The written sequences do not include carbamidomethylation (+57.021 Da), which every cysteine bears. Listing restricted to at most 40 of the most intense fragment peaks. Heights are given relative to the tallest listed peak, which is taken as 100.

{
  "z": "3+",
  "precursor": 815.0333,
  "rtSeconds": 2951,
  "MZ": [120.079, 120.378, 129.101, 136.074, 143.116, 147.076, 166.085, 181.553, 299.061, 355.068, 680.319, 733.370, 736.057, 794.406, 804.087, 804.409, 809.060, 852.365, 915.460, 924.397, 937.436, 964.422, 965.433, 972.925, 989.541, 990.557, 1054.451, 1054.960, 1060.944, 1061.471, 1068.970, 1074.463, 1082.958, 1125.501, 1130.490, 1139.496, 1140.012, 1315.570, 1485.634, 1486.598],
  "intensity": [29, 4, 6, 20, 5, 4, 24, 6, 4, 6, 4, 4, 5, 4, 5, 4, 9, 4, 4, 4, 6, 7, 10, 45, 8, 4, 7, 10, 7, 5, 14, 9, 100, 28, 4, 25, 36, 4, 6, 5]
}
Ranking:
1) SGYNTRATNYNAGDRSTDYGIF | fairly high, 90%
Modifications: none
Chemical formula: C104H151N31O38
Precursor mass error: -2.3 ppm
Explained intensity: 62%
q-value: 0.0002
Taxon: Homo sapiens
Observed mass: 2442.078 Da
Order not fixed by the main ion series: S1-N9, N11-A12, G13-D14, R15-D18
Labelled peaks:
1082.958 → b20++
972.925 → b18++
120.079 → imm. F
1139.496 → b21++
166.085 → y1
136.074 → imm. Y
1054.960 → b19++ 13C
965.433 → b9
1074.463 → b20-NH3++
964.422 → b18-NH3++
1054.451 → b19++
937.436 → a9
1485.634 → b14
1130.490 → y10
1315.570 → y12

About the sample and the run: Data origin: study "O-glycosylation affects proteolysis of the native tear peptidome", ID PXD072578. Taxonomy: Homo sapiens. Recorded for this sample: material: tear fluid; extract: endogenous peptides (10 kDa filtrate). The peptides were not produced by a protease digestion step. Spectra were acquired by HCD fragmentation; the instrument was Orbitrap Eclipse.